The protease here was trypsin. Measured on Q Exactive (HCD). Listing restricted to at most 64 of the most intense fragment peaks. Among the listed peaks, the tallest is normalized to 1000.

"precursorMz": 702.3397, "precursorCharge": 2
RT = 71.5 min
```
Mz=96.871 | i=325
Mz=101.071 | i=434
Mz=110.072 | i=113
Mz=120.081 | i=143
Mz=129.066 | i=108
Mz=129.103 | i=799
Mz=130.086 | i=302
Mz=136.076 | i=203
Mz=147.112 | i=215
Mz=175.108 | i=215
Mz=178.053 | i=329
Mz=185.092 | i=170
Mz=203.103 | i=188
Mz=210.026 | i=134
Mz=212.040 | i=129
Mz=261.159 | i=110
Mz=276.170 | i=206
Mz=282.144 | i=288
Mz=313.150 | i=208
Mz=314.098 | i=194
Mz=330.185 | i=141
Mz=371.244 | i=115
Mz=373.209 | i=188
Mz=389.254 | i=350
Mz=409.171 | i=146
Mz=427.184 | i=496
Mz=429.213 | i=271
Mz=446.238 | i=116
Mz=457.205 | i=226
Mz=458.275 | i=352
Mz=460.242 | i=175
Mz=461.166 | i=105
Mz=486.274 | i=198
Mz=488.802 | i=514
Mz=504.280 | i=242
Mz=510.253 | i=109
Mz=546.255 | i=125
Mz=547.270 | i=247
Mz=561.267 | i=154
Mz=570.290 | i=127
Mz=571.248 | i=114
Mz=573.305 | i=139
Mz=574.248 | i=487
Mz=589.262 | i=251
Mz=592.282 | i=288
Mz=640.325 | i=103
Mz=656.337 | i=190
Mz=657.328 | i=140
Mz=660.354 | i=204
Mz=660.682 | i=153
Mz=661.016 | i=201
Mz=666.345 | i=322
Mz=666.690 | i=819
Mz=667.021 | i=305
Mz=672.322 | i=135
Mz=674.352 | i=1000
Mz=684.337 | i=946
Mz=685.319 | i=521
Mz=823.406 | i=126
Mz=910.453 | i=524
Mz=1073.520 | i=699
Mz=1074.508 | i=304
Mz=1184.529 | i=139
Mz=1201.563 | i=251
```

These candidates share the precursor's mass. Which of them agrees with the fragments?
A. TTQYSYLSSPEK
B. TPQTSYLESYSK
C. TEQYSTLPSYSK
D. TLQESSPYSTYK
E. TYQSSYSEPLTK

Choice A (TTQYSYLSSPEK). b and y ions that find a matching peak: 10 for A, 1 for B, 1 for C, 1 for D and 2 for E.

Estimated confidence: secure
Peak identities: imm(Q) at 101.07, y_1-H2O at 129.10, y_1-NH3 at 130.09, imm(Y) at 136.08, y_1 at 147.11, a_2 at 175.11, b_2-H2O at 185.09, b_2 at 203.10, b_3-H2O at 313.15, y_3 at 373.21, y_4 at 460.24, y_5 at 547.27, y_10-H2O++ at 592.28, y_6 at 660.35, y_7 at 823.41, y_8 at 910.45, y_9 at 1073.52, y_10-NH3 at 1184.53, y_10 at 1201.56